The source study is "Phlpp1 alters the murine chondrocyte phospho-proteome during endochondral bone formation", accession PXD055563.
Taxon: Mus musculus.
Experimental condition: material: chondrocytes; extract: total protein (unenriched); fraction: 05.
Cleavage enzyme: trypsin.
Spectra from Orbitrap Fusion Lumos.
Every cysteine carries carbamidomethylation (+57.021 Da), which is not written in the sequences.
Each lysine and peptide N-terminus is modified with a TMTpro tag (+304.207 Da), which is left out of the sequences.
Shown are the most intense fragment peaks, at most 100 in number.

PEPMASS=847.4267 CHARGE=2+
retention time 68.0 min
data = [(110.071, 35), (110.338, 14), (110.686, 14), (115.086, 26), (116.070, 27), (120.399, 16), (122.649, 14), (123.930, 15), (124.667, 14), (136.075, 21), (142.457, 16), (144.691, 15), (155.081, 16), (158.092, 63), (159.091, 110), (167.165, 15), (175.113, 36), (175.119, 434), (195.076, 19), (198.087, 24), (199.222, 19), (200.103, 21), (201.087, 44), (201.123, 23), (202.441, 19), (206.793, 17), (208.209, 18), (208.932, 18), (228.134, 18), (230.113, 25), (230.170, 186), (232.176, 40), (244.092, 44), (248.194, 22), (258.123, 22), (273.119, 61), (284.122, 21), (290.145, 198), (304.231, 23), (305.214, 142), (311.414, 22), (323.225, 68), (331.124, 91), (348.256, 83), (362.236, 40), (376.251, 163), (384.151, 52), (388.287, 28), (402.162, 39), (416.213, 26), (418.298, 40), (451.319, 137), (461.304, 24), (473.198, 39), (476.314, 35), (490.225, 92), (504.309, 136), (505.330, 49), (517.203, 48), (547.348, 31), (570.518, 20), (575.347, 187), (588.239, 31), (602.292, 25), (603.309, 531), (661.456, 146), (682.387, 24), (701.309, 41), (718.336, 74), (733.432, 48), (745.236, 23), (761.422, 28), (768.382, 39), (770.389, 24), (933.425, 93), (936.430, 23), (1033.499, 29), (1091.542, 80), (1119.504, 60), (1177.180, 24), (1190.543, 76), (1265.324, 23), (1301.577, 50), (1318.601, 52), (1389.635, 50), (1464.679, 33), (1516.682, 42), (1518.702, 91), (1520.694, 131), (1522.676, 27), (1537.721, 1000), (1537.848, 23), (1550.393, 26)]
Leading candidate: AQAWSQDIAEDR
How sure: confident
Next best: none in contention
Elemental formula: C66[13C]7H113N19[15N]2O25; Calculated mass: 1692.8392 Da; Error: -0.2 ppm; Bond coverage: 9 of 11; Protein match: Cullin-7 (Cul7, Q8VE73); Protein positions: 972-983; Protein's organism: Mus musculus
Annotated peaks:
| m/z | ion |
|---|---|
| 175.119 | y1+ |
| 290.145 | y2+ |
| 490.225 | y4+ |
| 603.309 | y5+ |
| 718.336 | y6+ |
| 933.425 | y8+ |
| 1119.504 | y9+ |
| 1190.543 | y10+ |
| 1318.601 | y11+ |
| 376.251 | b1+ |
| 504.309 | b2+ |
| 575.347 | b3+ |
| 761.422 | b4+ |
| 1091.542 | b7+ |
| 158.092 | y1-NH3+ |
| 273.119 | y2-NH3+ |
| 402.162 | y3-NH3+ |
| 473.198 | y4-NH3+ |
| 701.309 | y6-NH3+ |
| 1301.577 | y11-NH3+ |
| 348.256 | a1+ |
| 476.314 | a2+ |
| 547.348 | a3+ |
| 733.432 | a4+ |
| 200.103 | int(QA) |
| 201.087 | int(AE) |
| 244.092 | int(QD) |
| 258.123 | int(AW) |
| 331.124 | int(SQD) |
| 517.203 | int(WSQD) |
| 159.091 | Imm-W |
| 305.214 | tag ion |